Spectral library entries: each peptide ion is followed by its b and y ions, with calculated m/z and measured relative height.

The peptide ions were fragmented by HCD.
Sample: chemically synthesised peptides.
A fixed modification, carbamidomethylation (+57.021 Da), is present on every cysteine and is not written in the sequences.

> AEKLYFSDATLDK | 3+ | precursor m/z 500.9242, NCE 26
	749.368: I = 999 "y7"
	662.336: I = 739 "y6"
	547.309: I = 599 "y5"
	605.329: I = 509 "b5"
	476.271: I = 460 "y4"
	650.843: I = 340 "y11^2"
	752.398: I = 260 "b6"
	375.224: I = 230 "y3"
	262.140: I = 200 "y2"
	201.087: I = 170 "b2"
	896.436: I = 160 "y8"
	442.266: I = 140 "b4"
	715.364: I = 130 "y12^2"
	954.457: I = 120 "b8"
	147.113: I = 90 "y1"
	376.703: I = 80 "b6^2"
	477.732: I = 70 "b8^2"
	420.219: I = 60 "b7^2"
	448.722: I = 60 "y8^2"
	1059.499: I = 60 "y9"
	329.182: I = 50 "b3"
	1172.583: I = 50 "y10"
	238.639: I = 20 "y4^2"
	839.430: I = 20 "b7"
	331.671: I = 10 "y6^2"

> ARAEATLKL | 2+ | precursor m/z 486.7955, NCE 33
	713.394: I = 999 "b7"
	600.310: I = 629 "b6"
	260.197: I = 350 "y2"
	499.262: I = 90 "b5"
	428.225: I = 80 "b4"
	841.489: I = 70 "b8"
	132.102: I = 50 "y1"
	300.659: I = 30 "b6^2"
	228.146: I = 20 "b2"
	373.281: I = 20 "y3"
	421.248: I = 20 "b8^2"
	745.445: I = 10 "y7"

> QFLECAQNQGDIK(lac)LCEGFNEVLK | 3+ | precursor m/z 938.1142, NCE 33
	147.113: I = 999 "y1"
	806.441: I = 897 "y7"
	935.483: I = 795 "y8"
	276.134: I = 702 "b2"
	260.197: I = 523 "y2"
	389.218: I = 488 "b3"
	518.261: I = 438 "b4"
	749.419: I = 247 "y6"
	1176.510: I = 240 "b10"
	602.351: I = 232 "y5"

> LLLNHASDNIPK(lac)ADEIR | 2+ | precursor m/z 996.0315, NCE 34
	900.479: I = 999 "y7"
	1329.664: I = 677 "y11"
	1400.702: I = 643 "y12"
	175.119: I = 600 "y1"
	1127.605: I = 389 "y9"
	1537.760: I = 270 "y13"
	227.175: I = 247 "b2"
	1242.632: I = 216 "y10"
	769.384: I = 211 "y13^2"
	417.246: I = 208 "y3"
	1091.584: I = 190 "b10"
	591.361: I = 190 "b5"
	662.398: I = 185 "b6"
	288.203: I = 183 "y2"
	978.500: I = 115 "b9"
	1013.563: I = 102 "y8"
	340.259: I = 75 "b3"

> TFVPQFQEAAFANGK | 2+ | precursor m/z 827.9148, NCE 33
	249.123: I = 999 "b2"
	147.113: I = 625 "y1"
	1082.526: I = 570 "y10"
	1307.638: I = 453 "y12"
	654.323: I = 291 "y12^2"
	607.320: I = 271 "y6"
	1337.652: I = 252 "b12"
	318.177: I = 230 "y3"
	807.400: I = 173 "y8"
	536.283: I = 163 "y5"
	678.357: I = 153 "y7"
	389.214: I = 153 "y4"
	204.134: I = 149 "y2"
	720.372: I = 148 "b6"
	1210.585: I = 130 "y11"
	348.192: I = 118 "b3"

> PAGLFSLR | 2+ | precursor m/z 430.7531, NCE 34
	635.388: I = 999 "y5"
	763.446: I = 915 "y7"
	175.119: I = 634 "y1"
	226.119: I = 413 "b3"
	522.303: I = 285 "y4"
	169.097: I = 113 "b2"
	339.203: I = 66 "b4"
	288.203: I = 54 "y2"
	261.655: I = 34 "y4^2"

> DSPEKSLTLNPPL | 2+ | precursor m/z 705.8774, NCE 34
	326.207: I = 999 "y3"
	229.155: I = 490 "y2"
	1085.547: I = 50 "b10"
	644.289: I = 30 "b6"
	429.162: I = 20 "b4"
	440.250: I = 20 "y4"
	757.373: I = 20 "b7"
	858.420: I = 20 "b8"
	971.504: I = 20 "b9"
	203.066: I = 10 "b2"
	557.257: I = 10 "b5"

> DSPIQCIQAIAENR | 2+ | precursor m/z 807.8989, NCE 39
	1074.536: I = 999 "y9"
	801.421: I = 839 "y7"
	1202.595: I = 789 "y10"
	289.162: I = 759 "y2"
	489.242: I = 639 "y4"
	673.363: I = 619 "y6"
	914.505: I = 609 "y8"
	175.119: I = 390 "y1"
	602.326: I = 380 "y5"
	1315.679: I = 190 "y11"
	300.119: I = 180 "b3"
	418.204: I = 150 "y3"
	413.203: I = 110 "b4"
	203.066: I = 50 "b2"
	541.262: I = 30 "b5"
	1412.731: I = 30 "y12"
	701.292: I = 20 "b6"

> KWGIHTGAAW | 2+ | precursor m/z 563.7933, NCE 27
	461.748: I = 999 "b9^2"
	205.097: I = 605 "y1"
	426.230: I = 575 "b8^2"
	922.489: I = 424 "b9"
	276.134: I = 409 "y2"
	998.484: I = 303 "y9"
	812.405: I = 227 "y8"
	851.452: I = 227 "b8"
	622.346: I = 166 "b5"
	642.299: I = 166 "y6"
	505.241: I = 106 "y5"
	390.711: I = 91 "b7^2"
	485.287: I = 91 "b4"
	723.394: I = 91 "b6"
	315.182: I = 61 "b2"
	404.193: I = 30 "y4"
	780.415: I = 30 "b7"
	347.171: I = 15 "y3"
	362.200: I = 15 "b6^2"
	755.383: I = 15 "y7"

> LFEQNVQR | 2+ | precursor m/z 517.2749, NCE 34
	773.390: I = 999 "y6"
	644.347: I = 420 "y5"
	920.458: I = 336 "y7"
	516.289: I = 217 "y4"
	175.119: I = 179 "y1"
	261.160: I = 162 "b2"
	303.178: I = 135 "y2"
	402.246: I = 80 "y3"
	390.202: I = 21 "b3"
	460.733: I = 9 "y7^2"
	731.372: I = 5 "b6"
	518.261: I = 5 "b4"
	322.677: I = 5 "y5^2"

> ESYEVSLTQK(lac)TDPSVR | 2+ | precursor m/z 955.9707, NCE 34
	458.272: I = 999 "y4"
	1303.685: I = 316 "y11"
	1103.569: I = 225 "y9"
	175.119: I = 159 "y1"
	380.145: I = 106 "b3"
	1402.754: I = 97 "y12"
	1002.521: I = 92 "y8"
	1216.653: I = 91 "y10"
	874.463: I = 90 "y7"
	509.188: I = 59 "b4"
	674.347: I = 58 "y6"
	217.082: I = 52 "b2"
	573.299: I = 43 "y5"
	1531.796: I = 29 "y13"

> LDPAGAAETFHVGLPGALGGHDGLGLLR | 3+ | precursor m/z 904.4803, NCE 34
	1332.738: I = 999 "y14"
	666.873: I = 640 "y14^2"
	994.543: I = 611 "y10"
	628.414: I = 503 "y6"
	1502.844: I = 434 "y16"
	1158.116: I = 230 "y24^2"
	1107.627: I = 178 "y11"
	743.441: I = 171 "y7"
	869.989: I = 169 "y18^2"
	1601.912: I = 155 "y17"
	175.119: I = 149 "y1"
	1094.087: I = 144 "y22^2"
	937.521: I = 140 "y9"
	1242.161: I = 130 "y26^2"
	1193.635: I = 125 "y25^2"
	497.775: I = 123 "y10^2"
	554.317: I = 117 "y11^2"
	1235.686: I = 110 "y13"
	229.118: I = 104 "b2"
	880.500: I = 98 "y8"
	458.309: I = 95 "y4"
	440.754: I = 92 "y8^2"
	525.267: I = 83 "b6"
	994.047: I = 78 "y20^2"
	751.926: I = 69 "y16^2"
	1058.568: I = 66 "y21^2"
	801.460: I = 59 "y17^2"
	454.230: I = 58 "b5"
	1445.822: I = 55 "y15"
	1379.695: I = 53 "b14"
	1129.606: I = 52 "y23^2"
	589.836: I = 50 "y12^2"
	469.264: I = 47 "y9^2"
	943.523: I = 46 "y19^2"
	1266.611: I = 46 "b13"
	1178.664: I = 43 "y12"
	596.304: I = 42 "b7"
	326.171: I = 41 "b3"
	1209.590: I = 39 "b12"
	288.203: I = 34 "y2"
	1738.971: I = 32 "y18"
	1110.521: I = 30 "b11"
	397.208: I = 28 "b4"
	618.346: I = 27 "y13^2"
	725.346: I = 27 "b8"
	571.393: I = 27 "y5"
	826.394: I = 27 "b9"
	723.415: I = 24 "y15^2"
	1604.807: I = 18 "b17"
	401.287: I = 14 "y3"
	973.463: I = 13 "b10"
	1042.513: I = 12 "b22^2"

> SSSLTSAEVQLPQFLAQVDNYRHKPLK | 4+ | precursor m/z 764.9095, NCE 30
	977.536: I = 999 "y16^2"
	652.027: I = 330 "y16^3"
	864.981: I = 250 "y14^2"
	357.250: I = 240 "y3"
	734.905: I = 230 "y12^2"
	1034.078: I = 140 "y17^2"
	791.447: I = 130 "y13^2"
	763.347: I = 100 "b8"
	929.010: I = 80 "y15^2"
	990.474: I = 80 "b10"
	699.386: I = 70 "y11^2"
	1098.108: I = 70 "y18^2"
	175.071: I = 60 "b2"
	862.415: I = 60 "b9"
	147.113: I = 50 "y1"
	1055.611: I = 50 "y8"
	476.235: I = 40 "b5"
	1170.638: I = 40 "y9"
	262.103: I = 30 "b3"
	485.345: I = 30 "y4"
	528.309: I = 30 "y8^2"
	689.721: I = 30 "y17^3"
	1103.558: I = 30 "b11"
	1147.642: I = 30 "y19^2"
	260.197: I = 20 "y2"
	635.357: I = 20 "y10^2"
	375.187: I = 10 "b4"
	622.404: I = 10 "y5"
	634.304: I = 10 "b7"
	961.522: I = 10 "y25^3"